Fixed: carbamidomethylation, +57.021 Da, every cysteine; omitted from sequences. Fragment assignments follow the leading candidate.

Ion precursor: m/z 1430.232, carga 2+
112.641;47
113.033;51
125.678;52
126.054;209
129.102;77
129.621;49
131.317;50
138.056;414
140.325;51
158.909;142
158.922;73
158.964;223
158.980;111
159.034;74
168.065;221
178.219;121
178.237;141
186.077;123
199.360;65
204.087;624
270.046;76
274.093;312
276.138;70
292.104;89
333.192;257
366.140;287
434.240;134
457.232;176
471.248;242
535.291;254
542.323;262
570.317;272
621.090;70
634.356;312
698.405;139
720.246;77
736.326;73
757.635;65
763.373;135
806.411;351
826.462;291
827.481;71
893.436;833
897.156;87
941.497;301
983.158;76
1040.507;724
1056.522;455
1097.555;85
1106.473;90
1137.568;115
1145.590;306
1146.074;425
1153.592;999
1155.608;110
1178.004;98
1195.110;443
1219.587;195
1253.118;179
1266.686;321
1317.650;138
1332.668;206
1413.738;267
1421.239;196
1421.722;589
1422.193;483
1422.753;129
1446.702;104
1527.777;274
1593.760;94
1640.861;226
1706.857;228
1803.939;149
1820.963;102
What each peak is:
333.192 → y2
434.240 → y3
535.291 → y4
634.356 → y5
806.411 → y7
893.436 → y8
1040.507 → y9
1153.592 → y10
1266.686 → y11
1413.738 → y12
1527.777 → y13
1640.861 → y14
1803.939 → y15
1145.590 → y19++
1195.110 → y20++
471.248 → b4
570.317 → b5
698.405 → b6
826.462 → b7
941.497 → b8
1056.522 → b9
1219.587 → b10
1332.668 → b11
1446.702 → b12
1593.760 → b13
1706.857 → b14
129.102 → y1-H2O
542.323 → a5
1421.239 → precursor-H2O++
1421.722 → precursor-NH3++
457.232 → int(LEDV)
Sequences that fit:
- ILEDVKQDDYLNFILFSGDVTTWK	near certain
Formula: C133H199N29O41
Backbone bonds with an ion: 18 of 23
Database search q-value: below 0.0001
Precursor neutral mass: 2858.449 Da
Residues the ladder does not order: I1-D4, G18-D19, W23-K24

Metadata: Digestion protease: trypsin. The measurements used Orbitrap Fusion Lumos as the mass spectrometer and HCD for fragmentation.